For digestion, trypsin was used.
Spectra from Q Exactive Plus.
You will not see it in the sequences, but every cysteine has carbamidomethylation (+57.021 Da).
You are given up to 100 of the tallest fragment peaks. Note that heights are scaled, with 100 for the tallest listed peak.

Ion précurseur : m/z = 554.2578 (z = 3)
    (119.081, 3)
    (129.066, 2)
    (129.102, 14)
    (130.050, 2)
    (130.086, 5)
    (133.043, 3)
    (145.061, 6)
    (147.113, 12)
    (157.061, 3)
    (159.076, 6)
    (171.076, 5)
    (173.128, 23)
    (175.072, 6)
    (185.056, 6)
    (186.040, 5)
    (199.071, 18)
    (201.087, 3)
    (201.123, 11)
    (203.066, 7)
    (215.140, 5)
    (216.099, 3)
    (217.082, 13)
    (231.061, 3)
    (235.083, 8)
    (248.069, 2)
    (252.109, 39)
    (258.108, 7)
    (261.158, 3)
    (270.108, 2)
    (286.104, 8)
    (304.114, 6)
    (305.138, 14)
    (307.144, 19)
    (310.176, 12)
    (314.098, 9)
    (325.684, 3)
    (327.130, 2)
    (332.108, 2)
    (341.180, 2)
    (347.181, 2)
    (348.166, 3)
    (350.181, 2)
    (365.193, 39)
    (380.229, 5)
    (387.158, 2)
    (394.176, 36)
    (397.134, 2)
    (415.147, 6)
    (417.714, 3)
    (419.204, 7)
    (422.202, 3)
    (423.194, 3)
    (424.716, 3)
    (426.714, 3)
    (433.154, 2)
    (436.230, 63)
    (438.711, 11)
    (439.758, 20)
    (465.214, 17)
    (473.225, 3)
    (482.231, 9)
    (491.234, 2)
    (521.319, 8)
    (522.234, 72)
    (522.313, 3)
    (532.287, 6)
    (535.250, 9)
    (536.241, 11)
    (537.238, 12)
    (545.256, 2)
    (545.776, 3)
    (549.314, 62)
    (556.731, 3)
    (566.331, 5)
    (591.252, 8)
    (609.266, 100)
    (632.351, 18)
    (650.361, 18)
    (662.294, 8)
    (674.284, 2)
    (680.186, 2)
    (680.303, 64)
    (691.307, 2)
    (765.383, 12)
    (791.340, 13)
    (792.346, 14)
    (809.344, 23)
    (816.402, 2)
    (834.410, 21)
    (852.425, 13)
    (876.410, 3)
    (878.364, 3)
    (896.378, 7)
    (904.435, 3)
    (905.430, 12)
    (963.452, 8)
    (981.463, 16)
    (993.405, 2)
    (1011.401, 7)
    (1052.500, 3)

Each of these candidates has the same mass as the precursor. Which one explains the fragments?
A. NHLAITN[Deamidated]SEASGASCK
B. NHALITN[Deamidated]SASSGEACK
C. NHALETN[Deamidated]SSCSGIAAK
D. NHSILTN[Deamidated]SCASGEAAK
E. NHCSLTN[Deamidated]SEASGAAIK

(A)

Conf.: 99%
Annotation:
| m/z | ion |
|---|---|
| 129.066 | int GA |
| 129.102 | y1-H2O |
| 130.086 | y1-NH3 |
| 133.043 | Imm-C(cam) |
| 145.061 | int SG |
| 147.113 | y1 |
| 159.076 | int AS |
| 175.072 | int N[Deamidated]S-CO |
| 185.056 | int N[Deamidated]S-H2O |
| 199.071 | int TN[Deamidated]-H2O |
| 201.087 | int EA |
| 203.066 | int N[Deamidated]S |
| 215.140 | int IT |
| 216.099 | int ASG |
| 217.082 | int TN[Deamidated] |
| 235.083 | b2-NH3 |
| 248.069 | int SC |
| 252.109 | b2 |
| 286.104 | int TN[Deamidated]S-H2O |
| 304.114 | int TN[Deamidated]S |
| 305.138 | y6++ |
| 307.144 | y2 |
| 314.098 | int N[Deamidated]SE-H2O |
| 325.684 | b6++ |
| 332.108 | int N[Deamidated]SE |
| 347.181 | b3-H2O |
| 348.166 | b3-NH3 |
| 365.193 | b3 |
| 394.176 | y3 |
| 419.204 | b4-NH3 |
| 426.714 | b8++ |
| 433.154 | int TN[Deamidated]SE |
| 436.230 | b4 |
| 465.214 | y4 |
| 482.231 | b9-H2O++ |
| 491.234 | b9++ |
| 521.319 | a5 |
| 522.234 | y5 |
| 532.287 | b5-NH3 |
| 549.314 | b5 |
| 556.731 | y11++ |
| 591.252 | y6-H2O |
| 609.266 | y6 |
| 632.351 | b6-H2O |
| 650.361 | b6 |
| 662.294 | y7-H2O |
| 680.303 | y7 |
| 765.383 | b7 |
| 791.340 | y8-H2O |
| 809.344 | y8 |
| 834.410 | b8-H2O |
| 852.425 | b8 |
| 878.364 | y9-H2O |
| 896.378 | y9 |
| 963.452 | b9-H2O |
| 981.463 | b9 |
| 1011.401 | y10 |
| 1052.500 | b10 |